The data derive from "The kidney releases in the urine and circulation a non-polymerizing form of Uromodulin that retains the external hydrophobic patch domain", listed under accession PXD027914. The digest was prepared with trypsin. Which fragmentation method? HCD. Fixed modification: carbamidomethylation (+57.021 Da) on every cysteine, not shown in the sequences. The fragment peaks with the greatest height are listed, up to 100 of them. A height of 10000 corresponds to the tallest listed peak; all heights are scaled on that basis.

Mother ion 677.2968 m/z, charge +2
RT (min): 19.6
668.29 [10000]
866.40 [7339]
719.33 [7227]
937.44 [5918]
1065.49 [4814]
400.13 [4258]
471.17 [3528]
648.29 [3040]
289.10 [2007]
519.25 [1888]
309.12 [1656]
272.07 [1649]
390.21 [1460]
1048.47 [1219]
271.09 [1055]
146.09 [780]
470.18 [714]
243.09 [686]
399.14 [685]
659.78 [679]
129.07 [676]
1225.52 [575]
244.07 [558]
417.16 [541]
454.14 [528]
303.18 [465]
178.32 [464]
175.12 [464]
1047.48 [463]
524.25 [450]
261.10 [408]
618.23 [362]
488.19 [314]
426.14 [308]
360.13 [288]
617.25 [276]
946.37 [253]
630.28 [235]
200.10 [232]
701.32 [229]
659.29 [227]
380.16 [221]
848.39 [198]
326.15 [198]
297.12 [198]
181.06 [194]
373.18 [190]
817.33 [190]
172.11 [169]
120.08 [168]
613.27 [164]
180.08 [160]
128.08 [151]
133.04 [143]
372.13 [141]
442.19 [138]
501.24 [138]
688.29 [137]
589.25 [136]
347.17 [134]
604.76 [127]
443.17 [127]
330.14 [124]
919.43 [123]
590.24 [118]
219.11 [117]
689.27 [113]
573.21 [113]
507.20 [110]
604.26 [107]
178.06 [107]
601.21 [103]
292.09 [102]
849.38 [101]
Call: QCQAFAEESGAR
Certainty: 99%
Other contenders: -
Monoisotopic mass: 1352.5779 Da
Mass error: +0.8 ppm
Bond coverage: 10 of 11
Measured neutral mass: 1352.579 Da
Peak assignments:
- y1 +R, 175.12
- y3 +GA, 303.18
- y4 +S, 390.21
- y5 +E, 519.25
- y6 +E, 648.29
- y7 +A, 719.33
- y8 +F, 866.40
- y9 +A, 937.44
- y10 +Q, 1065.49
- y11 +C, 1225.52
- y11(2+), 613.27
- b2 +QC, 289.10
- b3 +Q, 417.16
- b4 +A, 488.19
- y4-17, 373.18
- y5-18, 501.24
- y6-18, 630.28
- y7-18, 701.32
- y8-18, 848.39
- y8-17, 849.38
- y9-18, 919.43
- y10-18, 1047.48
- y10-17, 1048.47
- y10-18(2+), 524.25
- y11-18(2+), 604.26
- y11-17(2+), 604.76
- b2-18, 271.09
- b2-17, 272.07
- b3-18, 399.14
- b3-17, 400.13
- b4-18, 470.18
- b4-17, 471.17
- b5-18, 617.25
- b5-17, 618.23
- b6-18, 688.29
- b6-17, 689.27
- b7-18, 817.33
- b8-18, 946.37
- a2, 261.10
- precursor-18(2+), 668.29
- internal GA, 129.07
- internal QA-28, 172.11
- internal QA, 200.10
- internal AF, 219.11
- internal QAF, 347.17
- internal CQA, 360.13
- internal CQAF, 507.20
- F immonium, 120.08
- C(cam) immonium, 133.04